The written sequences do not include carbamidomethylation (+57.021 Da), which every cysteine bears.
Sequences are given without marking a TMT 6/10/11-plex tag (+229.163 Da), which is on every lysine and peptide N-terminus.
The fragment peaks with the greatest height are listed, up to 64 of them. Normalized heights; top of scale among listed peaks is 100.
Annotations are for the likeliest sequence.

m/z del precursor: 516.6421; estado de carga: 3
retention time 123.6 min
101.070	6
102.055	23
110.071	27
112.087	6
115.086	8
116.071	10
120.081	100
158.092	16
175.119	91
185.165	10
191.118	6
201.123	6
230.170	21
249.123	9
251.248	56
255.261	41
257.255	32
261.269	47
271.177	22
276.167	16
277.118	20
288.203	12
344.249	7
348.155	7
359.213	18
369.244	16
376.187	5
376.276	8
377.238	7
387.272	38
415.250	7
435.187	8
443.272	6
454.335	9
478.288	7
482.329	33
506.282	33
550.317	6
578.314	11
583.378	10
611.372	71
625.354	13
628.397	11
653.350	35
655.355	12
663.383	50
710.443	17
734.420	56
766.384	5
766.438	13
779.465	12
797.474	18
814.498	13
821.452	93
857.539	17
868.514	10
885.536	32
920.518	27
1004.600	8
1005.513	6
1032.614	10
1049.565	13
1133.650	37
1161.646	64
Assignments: 175.12 = y1, 288.20 = y2, 387.27 = y3, 663.38 = y5, 734.42 = y6, 821.45 = y7, 920.52 = y8, 1049.57 = y9, 628.40 = b3, 814.50 = b5, 885.54 = b6, 443.27 = b6++, 1032.61 = b7, 1161.65 = b8, 158.09 = y1-NH3, 271.18 = y2-NH3, 482.33 = b2-NH3, 611.37 = b3-NH3, 710.44 = b4-NH3, 797.47 = b5-NH3, 868.51 = b6-NH3, 857.54 = a6, 1133.65 = a8, 249.12 = int. FE-CO, 277.12 = int. FE, 348.16 = int. AFE, 376.19 = int. FEV, 435.19 = int. SAFE, 102.06 = Imm-E, 112.09 = Imm-R-NH3, 120.08 = Imm-F, 230.17 = intact tag
Best hit: RIEVSAFEVIR
Conf.: very strong, 99%
Molecular formula: C67[13C]4H119N18[15N]O19
Calculated monoisotopic mass: 1546.9034 Da
Matched intensity: 65%
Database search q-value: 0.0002
From protein: Isocitrate dehydrogenase [NAD] subunit, mitochondrial (MGAL_10B075138, A0A8B6CIE6)
Location: 326-336
Organism: Mytilus galloprovincialis

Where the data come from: Taxonomy: Mytilus galloprovincialis. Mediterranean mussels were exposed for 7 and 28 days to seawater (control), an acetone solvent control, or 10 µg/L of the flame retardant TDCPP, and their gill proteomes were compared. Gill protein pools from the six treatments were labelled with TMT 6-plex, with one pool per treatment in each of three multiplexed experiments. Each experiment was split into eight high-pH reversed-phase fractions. Protein digestion was performed with trypsin. Acquisition instrument: LTQ Orbitrap Elite.